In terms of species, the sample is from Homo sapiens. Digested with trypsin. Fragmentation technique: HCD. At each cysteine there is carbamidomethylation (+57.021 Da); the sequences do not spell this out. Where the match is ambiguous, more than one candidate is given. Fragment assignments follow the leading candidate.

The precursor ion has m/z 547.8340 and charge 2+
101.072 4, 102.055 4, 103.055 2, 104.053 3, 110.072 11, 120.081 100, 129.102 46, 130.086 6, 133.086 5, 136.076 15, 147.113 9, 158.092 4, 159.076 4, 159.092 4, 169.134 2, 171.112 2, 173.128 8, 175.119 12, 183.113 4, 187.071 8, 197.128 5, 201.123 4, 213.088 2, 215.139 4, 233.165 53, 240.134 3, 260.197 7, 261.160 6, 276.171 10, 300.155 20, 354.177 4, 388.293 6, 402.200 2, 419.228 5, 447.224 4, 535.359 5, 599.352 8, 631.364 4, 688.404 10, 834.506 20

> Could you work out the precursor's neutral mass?
The value is 1093.653 Da, the product of (m/z − 1.00728) and 2.

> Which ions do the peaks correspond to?
102.055 imm(E)
120.081 imm(F)
129.102 y1-H2O
130.086 y1-NH3
147.113 y1
159.076 internal-GE-CO
171.112 internal-IG
187.071 internal-GE
233.165 a2
260.197 y2
261.160 b2
276.171 internal-FK
300.155 internal-IGE
388.293 y3
419.228 a4
447.224 b4
535.359 y4
834.506 y7

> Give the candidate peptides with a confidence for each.
FIGELFKLK
Estimated confidence: confident, 99%

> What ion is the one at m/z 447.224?
That peak, m/z 447.224, is b4: the first 4 residues (FIGE), charge 1+.

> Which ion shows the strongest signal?
m/z 120.081 corresponds to imm(F), i.e. the immonium ion of phenylalanine.

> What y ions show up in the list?
y1, y2, y3, y4 and y7.